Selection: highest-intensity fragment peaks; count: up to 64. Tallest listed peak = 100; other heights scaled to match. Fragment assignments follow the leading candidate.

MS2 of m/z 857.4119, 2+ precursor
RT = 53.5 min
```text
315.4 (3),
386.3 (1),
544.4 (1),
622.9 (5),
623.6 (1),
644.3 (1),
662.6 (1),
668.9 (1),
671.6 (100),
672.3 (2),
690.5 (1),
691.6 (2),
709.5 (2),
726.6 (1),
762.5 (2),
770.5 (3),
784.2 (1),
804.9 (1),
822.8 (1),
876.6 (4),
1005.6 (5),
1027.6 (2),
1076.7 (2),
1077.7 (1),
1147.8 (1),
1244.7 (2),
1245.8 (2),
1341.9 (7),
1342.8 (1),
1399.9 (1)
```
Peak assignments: y3 (315.4) | y13^2 (622.9) | y14^2 (671.6) | y9 (876.6) | y11 (1076.7) | y11 isotope (1077.7) | y13 (1244.7) | y13 isotope (1245.8) | y14 (1341.9) | y14 isotope (1342.8)
Sequences that fit:
#1 GWEPPAAENAFSAAPAK - 0.99
Elemental formula: C78H112N20O24
Theoretical neutral mass: 1712.8158 Da
Error: -3.8 ppm
Explained intensity: 80%
Bonds covered: 5 of 16
Protein match: Something that sticks like glue, isoform A (snama, Q9XZ21)
Organism: Drosophila melanogaster
Measured neutral mass: 1712.809 Da

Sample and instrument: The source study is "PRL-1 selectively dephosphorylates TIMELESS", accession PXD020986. The sample material stems from Drosophila melanogaster. S2 cells transfected with kinases, tagged TIM/PER and PRL-1 or PRL-1 dsRNA; copper induction, MG132 and cycloheximide; immunoprecipitation, SDS-PAGE band excision, in-gel digestion; LTQ Orbitrap Elite phosphosite identification (Proteome Discoverer msf results). Experimental condition: strain: S2; material: cells, immunoprecipitated gel band. Protease: trypsin. Recorded with CID fragmentation (instrument: LTQ Orbitrap Elite). Expect fragment mass errors of up to 0.5 m/z.